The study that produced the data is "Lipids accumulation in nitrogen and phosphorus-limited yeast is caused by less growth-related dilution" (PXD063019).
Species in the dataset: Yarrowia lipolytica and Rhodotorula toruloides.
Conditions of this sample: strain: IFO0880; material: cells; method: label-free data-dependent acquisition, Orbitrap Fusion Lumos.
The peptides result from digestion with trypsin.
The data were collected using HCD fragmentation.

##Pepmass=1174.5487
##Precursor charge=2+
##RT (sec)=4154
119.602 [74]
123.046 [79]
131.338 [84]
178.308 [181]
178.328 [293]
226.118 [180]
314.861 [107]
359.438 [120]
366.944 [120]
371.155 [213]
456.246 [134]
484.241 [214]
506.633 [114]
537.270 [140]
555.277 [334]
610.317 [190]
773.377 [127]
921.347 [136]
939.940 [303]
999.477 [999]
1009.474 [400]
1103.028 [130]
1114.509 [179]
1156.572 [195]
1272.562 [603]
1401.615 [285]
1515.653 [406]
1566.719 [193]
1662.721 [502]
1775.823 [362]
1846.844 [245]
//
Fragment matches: 371.155: b4-H2O | 484.241: b5-H2O | 555.277: b6-H2O | 610.317: y5 | 773.377: y6 | 999.477: y8 | 1114.509: y9 | 1272.562: y11 | 1401.615: y12 | 1515.653: y13 | 1662.721: y14 | 1775.823: y15 | 1846.844: y16
Call: EGTTIALFNEGTDPEYTAQYK
ID confidence: near certain, 99%
Other candidates: none close
PTMs: none
Calculated monoisotopic mass: 2347.0856 Da
Explained intensity: 61%
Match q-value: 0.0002